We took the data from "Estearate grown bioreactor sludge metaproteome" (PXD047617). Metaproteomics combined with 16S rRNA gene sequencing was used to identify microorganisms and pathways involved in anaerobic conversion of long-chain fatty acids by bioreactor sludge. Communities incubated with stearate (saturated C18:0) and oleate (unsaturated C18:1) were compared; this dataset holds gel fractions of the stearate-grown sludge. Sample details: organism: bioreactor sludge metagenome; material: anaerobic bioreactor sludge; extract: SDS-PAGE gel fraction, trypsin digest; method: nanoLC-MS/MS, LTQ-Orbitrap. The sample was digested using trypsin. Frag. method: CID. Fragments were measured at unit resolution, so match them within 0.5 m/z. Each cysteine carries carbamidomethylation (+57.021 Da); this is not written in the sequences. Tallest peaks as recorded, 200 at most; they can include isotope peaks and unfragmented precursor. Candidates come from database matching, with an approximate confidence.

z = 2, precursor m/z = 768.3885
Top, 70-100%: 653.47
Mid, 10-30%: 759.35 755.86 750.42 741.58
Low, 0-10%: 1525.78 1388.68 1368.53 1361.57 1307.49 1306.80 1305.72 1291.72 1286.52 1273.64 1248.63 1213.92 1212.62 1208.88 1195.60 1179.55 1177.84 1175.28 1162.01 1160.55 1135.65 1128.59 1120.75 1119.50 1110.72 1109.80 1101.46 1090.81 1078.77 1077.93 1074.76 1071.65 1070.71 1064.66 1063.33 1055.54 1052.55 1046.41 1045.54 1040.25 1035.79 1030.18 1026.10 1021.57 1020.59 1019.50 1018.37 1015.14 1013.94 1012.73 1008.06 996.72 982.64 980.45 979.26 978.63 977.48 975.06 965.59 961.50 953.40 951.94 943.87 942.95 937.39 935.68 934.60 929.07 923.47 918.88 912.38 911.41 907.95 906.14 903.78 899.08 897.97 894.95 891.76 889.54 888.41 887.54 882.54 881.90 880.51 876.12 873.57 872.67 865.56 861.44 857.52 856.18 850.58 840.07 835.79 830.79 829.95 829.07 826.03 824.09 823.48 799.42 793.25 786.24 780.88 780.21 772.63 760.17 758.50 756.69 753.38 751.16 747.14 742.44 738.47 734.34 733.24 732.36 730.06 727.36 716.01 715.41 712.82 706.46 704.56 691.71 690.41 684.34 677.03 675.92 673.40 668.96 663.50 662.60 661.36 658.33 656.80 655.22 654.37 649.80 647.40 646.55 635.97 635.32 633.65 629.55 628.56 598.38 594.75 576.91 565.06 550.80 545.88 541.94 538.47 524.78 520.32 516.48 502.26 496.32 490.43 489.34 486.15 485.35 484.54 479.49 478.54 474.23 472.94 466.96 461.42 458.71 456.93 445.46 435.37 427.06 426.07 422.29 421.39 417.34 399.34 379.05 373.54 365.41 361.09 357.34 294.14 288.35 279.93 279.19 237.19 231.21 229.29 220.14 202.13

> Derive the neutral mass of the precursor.
Subtract 1.00728 from the m/z and multiply the result by 2: 1534.762 Da.

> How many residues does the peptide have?
Number of residues: 13.

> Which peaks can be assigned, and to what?
288.35 y2; 417.34 y3; 516.48 y4; 629.55 y5; 647.40 b6; 653.47 y11++; 741.58 y6-NH3; 742.44 y6-NH3 isotope; 750.42 a7; 758.50 y6; 759.35 prec-H2O++; 889.54 y7; 1020.59 b9; 1021.57 b9 isotope; 1052.55 y8; 1101.46 b10-H2O; 1109.80 y9; 1110.72 y9 isotope; 1119.50 b10; 1248.63 b11; 1305.72 y11; 1306.80 y11 isotope; 1361.57 b12

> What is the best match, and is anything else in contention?
TEPVGYMELVEIR
Reliability: fairly confident

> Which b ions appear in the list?
b6, b9, b10, b11 and b12.

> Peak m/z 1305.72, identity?
Peak at m/z 1305.72, assigned y11: the last 11 residues (PVGYMELVEIR), charge 1+.